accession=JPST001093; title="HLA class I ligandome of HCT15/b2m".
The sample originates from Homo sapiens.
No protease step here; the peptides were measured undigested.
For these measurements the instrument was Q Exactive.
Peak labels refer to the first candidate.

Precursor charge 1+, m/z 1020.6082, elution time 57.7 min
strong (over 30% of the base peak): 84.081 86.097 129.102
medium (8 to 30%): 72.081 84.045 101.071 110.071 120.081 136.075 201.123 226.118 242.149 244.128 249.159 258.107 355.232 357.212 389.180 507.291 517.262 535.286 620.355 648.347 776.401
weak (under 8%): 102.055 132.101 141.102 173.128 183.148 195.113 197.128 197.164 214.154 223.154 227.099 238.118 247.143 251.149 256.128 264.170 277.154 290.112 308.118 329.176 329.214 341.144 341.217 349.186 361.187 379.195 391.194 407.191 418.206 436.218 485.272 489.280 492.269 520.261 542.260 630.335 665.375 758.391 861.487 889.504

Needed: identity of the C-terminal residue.
The residue is leucine or isoleucine (L/I).

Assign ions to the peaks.
- 72.081: immonium V
- 84.045: immonium Q-NH3
- 84.081: immonium K-NH3
- 86.097: immonium L/I
- 101.071: immonium Q
- 132.101: y1+
- 136.075: immonium Y
- 264.170: a2+
- 349.186: b3+
- 355.232: y3-H2O+
- 418.206: b4-H2O+
- 436.218: b4+
- 507.291: a5+
- 535.286: b5+
- 889.504: b8+

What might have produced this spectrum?
1. KYGSVIQLL, 0.98

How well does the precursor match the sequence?
Referenced to the computed m/z of 1020.6088, the error is -0.6 ppm.

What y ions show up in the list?
y1.

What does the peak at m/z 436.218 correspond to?
The m/z 436.218 peak is b4+, meaning the first 4 residues (KYGS), charge 1+.

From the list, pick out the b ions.
b3, b4, b5 and b8.